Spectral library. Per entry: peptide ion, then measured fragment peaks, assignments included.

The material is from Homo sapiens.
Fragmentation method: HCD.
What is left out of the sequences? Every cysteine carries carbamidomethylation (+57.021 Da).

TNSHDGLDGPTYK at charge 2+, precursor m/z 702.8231
(101.071,13)
(110.072,63) "immonium H"
(129.103,100) "y1-H2O"
(130.087,36) "y1-NH3"
(136.076,59) "immonium Y"
(147.113,91) "y1"
(175.119,35)
(216.098,48) "b2"
(243.108,24)
(246.182,11)
(272.172,11)
(310.177,44) "y2"
(314.145,23)
(402.702,23)
(404.250,22)
(440.190,20) "b4"
(508.276,10) "y4"
(551.762,45) "y10++"
(555.217,33) "b5"
(565.300,81) "y5"
(595.283,36) "y11++"
(651.300,21)
(653.836,27)
(654.323,10)
(657.784,12)
(667.337,12)
(680.318,29) "y6"
(693.831,50)
(694.819,43)
(793.414,10) "y7"
(840.356,49) "b8"
(850.431,46) "y8"
(860.452,10)
(863.428,34)
(876.431,26)
(897.360,24) "b9"
(965.460,64) "y9"
(1091.543,28)
(1095.477,13) "b11"
(1102.511,20) "y10"
Posterior probability: 99%

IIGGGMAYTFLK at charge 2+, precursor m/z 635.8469
(120.082,4) "immonium F"
(129.103,4) "y1-H2O"
(130.087,2) "y1-NH3"
(136.076,2) "immonium Y"
(147.113,5) "y1"
(171.113,1) "int(IG)"
(199.181,85) "a2"
(227.114,3)
(227.175,15) "b2"
(249.123,2) "int(TF)"
(260.197,3) "y2"
(284.197,3) "b3"
(298.151,3)
(303.113,3) "int(GGGM)"
(374.149,4)
(394.176,1) "int(YTF-H2O)"
(407.266,10) "y3"
(412.185,1) "int(YTF)"
(461.214,1)
(465.216,1)
(508.313,12) "y4"
(537.210,2)
(604.255,3)
(620.251,3)
(638.261,2)
(671.378,7) "y5"
(742.413,12) "y6"
(749.311,1)
(767.314,6)
(785.325,4)
(870.417,1)
(873.456,1) "y7"
(880.405,4)
(898.409,4)
(930.480,5) "y8"
(987.500,9) "y9"
(1014.595,2)
(1026.511,3) "y10-H2O"
(1044.519,100) "y10"
(1157.598,10) "y11"
Posterior probability: 99%

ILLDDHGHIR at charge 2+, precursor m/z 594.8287
(110.072,9) "immonium H"
(113.812,6)
(118.954,6)
(138.509,6)
(175.119,40) "y1"
(199.181,74) "a2"
(227.176,59) "b2"
(277.931,9)
(288.202,12) "y2"
(310.174,19) "y5++"
(367.688,13) "y6++"
(425.205,24) "y7++"
(472.739,13) "y8-H2O++"
(481.745,45) "y8++"
(482.235,18)
(488.300,12)
(538.286,43) "y9++"
(538.790,48) "y9++ iso1"
(562.342,13)
(576.290,20)
(619.344,69) "y5"
(734.369,20) "y6"
(849.392,62) "y7"
(962.483,100) "y8"
(1100.673,13)
Posterior probability: 99%